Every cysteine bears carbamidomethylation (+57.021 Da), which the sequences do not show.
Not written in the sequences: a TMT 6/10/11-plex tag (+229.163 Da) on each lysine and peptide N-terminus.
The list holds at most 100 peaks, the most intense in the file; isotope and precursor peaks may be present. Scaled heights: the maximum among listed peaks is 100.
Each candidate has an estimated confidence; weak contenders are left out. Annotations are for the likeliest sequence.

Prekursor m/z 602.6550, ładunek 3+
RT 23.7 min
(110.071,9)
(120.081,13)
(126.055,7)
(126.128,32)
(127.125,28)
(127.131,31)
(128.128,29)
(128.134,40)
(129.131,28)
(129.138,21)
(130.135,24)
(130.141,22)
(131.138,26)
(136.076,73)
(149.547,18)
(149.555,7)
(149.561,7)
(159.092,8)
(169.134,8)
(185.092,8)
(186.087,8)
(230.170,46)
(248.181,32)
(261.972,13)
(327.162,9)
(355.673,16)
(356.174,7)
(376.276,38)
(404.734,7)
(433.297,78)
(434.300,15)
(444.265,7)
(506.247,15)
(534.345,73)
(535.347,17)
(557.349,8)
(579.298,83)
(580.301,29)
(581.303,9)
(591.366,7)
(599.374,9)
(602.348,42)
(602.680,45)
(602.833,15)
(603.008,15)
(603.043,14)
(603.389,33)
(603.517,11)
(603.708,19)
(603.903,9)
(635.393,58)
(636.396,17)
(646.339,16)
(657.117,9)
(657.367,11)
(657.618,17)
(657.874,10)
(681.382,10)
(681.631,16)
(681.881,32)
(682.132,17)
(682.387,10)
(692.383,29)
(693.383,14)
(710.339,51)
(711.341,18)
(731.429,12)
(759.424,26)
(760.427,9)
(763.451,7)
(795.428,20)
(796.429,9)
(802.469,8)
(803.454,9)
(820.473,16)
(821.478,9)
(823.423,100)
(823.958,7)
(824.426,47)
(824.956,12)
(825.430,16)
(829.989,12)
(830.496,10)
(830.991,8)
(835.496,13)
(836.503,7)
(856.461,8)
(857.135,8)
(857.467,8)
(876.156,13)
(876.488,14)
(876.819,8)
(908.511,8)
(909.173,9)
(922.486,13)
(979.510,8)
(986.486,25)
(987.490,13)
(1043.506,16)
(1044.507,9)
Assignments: y1 +K (376.276), y2 +G (433.297), y3 +T (534.345), y4 +T (635.393), y5 +Q (763.451), y6 +G (820.473), b2 +EM[Oxidation] (506.247), b4 +FG (710.339), b5 +L (823.423), b6 +Y (986.486), b7 +G (1043.506), y6-18 (802.469), b4-64 (646.339), b5-64 (759.424), b6-64 (922.486), b7-64 (979.510), a5 (795.428), internal GQ (186.087), imm F (120.081), imm Y (136.076), cleaved tag (230.170), reporter (126.128), reporter (127.125), reporter (127.131), reporter (128.128), reporter (128.134), reporter (129.131), reporter (129.138), reporter (130.135), reporter (130.141), reporter (131.138), y2 isotope (434.300), y3 isotope (535.347), y4 isotope (636.396), b4 isotope (711.341), b5-64 isotope (760.427), a5 isotope (796.429), y6 isotope (821.478), b5 isotope (824.426), b5 2nd isotope (825.430), b6 isotope (987.490), b7 isotope (1044.507)
Matches:
- EM[Oxidation]FGLYGQTTGK 0.99
PTMs: oxidation on M2 | Elemental formula: C75[13C]8H130N16[15N]2O24S | Calculated monoisotopic mass: 1804.9435 Da | Precursor error: -0.2 ppm | Explained intensity: 58% | Cleavages seen: 9 of 11 | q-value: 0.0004 | Organism: Homo sapiens | Measured neutral mass: 1804.943 Da | Order taken from the database: E1-M2, F3-G4

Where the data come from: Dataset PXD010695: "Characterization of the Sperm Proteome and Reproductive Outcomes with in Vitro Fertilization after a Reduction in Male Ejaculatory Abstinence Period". organism=Homo sapiens. Sample details: material: sperm from semen; clinical group: normal. Digestion enzyme: trypsin. Mass spectrometer: Orbitrap Fusion. Fragmentation method: HCD.